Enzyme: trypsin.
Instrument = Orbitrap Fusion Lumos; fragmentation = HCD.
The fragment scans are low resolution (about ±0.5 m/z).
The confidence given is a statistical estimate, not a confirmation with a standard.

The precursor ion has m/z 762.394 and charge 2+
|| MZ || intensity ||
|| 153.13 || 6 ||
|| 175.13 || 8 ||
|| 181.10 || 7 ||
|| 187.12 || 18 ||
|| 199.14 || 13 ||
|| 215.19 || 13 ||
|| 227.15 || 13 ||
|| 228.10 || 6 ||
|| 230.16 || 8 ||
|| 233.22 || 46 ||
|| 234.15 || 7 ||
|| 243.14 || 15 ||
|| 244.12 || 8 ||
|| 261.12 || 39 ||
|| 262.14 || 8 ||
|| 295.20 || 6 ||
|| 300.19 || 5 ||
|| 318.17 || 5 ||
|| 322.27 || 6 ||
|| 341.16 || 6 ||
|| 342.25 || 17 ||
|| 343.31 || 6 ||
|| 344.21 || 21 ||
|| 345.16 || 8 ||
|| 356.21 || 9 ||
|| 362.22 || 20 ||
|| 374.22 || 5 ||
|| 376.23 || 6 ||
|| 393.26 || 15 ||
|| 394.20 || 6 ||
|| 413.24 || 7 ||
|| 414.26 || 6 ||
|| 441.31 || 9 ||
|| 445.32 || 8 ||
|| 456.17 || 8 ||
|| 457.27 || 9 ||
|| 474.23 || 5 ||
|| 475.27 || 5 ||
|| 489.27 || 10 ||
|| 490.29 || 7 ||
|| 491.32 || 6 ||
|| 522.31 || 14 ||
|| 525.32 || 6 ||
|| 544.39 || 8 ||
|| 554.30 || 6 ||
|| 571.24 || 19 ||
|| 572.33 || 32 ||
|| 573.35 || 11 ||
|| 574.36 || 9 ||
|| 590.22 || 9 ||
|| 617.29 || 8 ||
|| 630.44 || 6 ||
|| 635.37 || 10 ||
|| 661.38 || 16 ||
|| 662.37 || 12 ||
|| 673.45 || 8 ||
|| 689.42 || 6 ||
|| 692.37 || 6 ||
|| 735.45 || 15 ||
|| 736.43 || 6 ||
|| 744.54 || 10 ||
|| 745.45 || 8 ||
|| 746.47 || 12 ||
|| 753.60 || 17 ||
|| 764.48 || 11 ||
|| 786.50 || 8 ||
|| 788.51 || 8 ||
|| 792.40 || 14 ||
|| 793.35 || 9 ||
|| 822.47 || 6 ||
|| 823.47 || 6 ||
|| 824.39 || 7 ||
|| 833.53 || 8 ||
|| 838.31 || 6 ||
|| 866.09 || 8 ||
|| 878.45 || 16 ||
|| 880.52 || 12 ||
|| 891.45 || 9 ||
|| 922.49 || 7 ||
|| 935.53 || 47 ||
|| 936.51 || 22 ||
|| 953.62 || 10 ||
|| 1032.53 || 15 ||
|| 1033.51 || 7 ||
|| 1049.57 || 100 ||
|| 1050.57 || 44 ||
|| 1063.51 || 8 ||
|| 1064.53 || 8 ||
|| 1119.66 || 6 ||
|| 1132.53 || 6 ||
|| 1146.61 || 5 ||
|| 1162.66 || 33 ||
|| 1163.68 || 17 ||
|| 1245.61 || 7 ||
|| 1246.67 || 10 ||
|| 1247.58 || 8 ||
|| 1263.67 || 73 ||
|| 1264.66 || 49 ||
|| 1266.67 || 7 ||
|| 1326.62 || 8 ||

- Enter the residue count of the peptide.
  It has 13 residues.

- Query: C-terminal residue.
  Arginine, symbol R.

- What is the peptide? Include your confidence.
  #1 FITLNGDQLEAFR: firm, 99%

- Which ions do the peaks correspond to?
  175.13 y1+ | 233.22 a2+ | 243.14 b2-H2O+ | 261.12 b2+ | 322.27 y2+ | 344.21 b3-H2O+ | 362.22 b3+ | 376.23 y3-NH3+ | 393.26 y3+ | 457.27 b4-H2O+ | 475.27 b4+ | 522.31 y4+ | 525.32 y9++ | 572.33 b5-NH3+ | 573.35 b5-NH3+ M+1 | 617.29 y5-H2O+ | 635.37 y5+ | 753.60 p-H2O++ | 878.45 y7+ | 935.53 y8+ | 936.51 y8+ M+1 | 1032.53 y9-NH3+ | 1033.51 y9-NH3+ M+1 | 1049.57 y9+ | 1050.57 y9+ M+1 | 1162.66 y10+ | 1163.68 y10+ M+1 | 1245.61 y11-H2O+ | 1246.67 y11-NH3+ | 1247.58 y11-NH3+ M+1 | 1263.67 y11+ | 1264.66 y11+ M+1